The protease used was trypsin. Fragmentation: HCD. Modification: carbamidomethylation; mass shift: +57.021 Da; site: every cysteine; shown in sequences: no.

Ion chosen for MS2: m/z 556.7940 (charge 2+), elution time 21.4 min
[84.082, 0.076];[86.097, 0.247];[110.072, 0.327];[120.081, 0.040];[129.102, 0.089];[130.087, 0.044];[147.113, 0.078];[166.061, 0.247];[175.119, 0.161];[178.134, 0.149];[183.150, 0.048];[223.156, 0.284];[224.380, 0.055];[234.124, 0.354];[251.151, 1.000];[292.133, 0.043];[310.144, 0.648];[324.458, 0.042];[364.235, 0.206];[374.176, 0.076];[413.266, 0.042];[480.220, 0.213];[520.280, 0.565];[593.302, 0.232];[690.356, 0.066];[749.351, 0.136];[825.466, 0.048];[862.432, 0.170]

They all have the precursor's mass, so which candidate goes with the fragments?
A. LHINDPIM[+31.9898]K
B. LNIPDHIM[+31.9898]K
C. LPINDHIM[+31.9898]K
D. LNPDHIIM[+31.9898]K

LHINDPIM[+31.9898]K, choice A.

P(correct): 90%
Labelled peaks: {"immonium K-NH3": 84.08, "immonium L/I": 86.10, "immonium H": 110.07, "y1-H2O": 129.10, "y1-NH3": 130.09, "y1": 147.11, "a2": 223.16, "b2": 251.15, "y2-H2O": 292.13, "y2": 310.14, "b3": 364.24, "internal PIM[+31.9898]": 374.18, "internal HIND": 480.22, "y4": 520.28, "b5": 593.30, "b6": 690.36, "y6": 749.35, "y7": 862.43}